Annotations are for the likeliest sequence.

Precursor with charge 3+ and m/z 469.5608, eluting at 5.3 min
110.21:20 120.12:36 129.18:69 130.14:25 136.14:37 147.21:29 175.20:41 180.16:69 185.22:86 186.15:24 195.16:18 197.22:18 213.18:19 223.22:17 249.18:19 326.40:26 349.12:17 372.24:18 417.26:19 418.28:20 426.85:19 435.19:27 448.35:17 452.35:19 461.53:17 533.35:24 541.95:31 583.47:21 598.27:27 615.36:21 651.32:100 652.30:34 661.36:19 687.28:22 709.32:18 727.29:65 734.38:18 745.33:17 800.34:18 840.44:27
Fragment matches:
175.20	y1
417.26	y3
651.32	y5
326.40	y5^2
418.28	b7-18^2 or a4
110.21	imm. H
136.14	imm. Y
652.30	y5 iso1
Candidate: IM(+15.99)ANYM(+15.99)PHNKR
Assignment confidence: fairly confident
Calculated mass: 1405.6595 Da; Error: +0.8 ppm; Bond coverage: 3 of 10; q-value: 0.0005; Protein: [Ribosomal protein uS5]-alanine N-acetyltransferase (rimJ, P0A949); Position in protein: 141-151; Neutral mass: 1405.661 Da

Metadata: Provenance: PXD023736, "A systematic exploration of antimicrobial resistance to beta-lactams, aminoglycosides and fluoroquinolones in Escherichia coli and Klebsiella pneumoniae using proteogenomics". Organism: Escherichia coli. Conditions of this sample: material: cell pellet; medium: Mueller-Hinton II broth; time: overnight culture. Digestion was done with trypsin. Fragmentation: HCD; instrument: Orbitrap Fusion Lumos. Fragment tolerance: 0.5 m/z.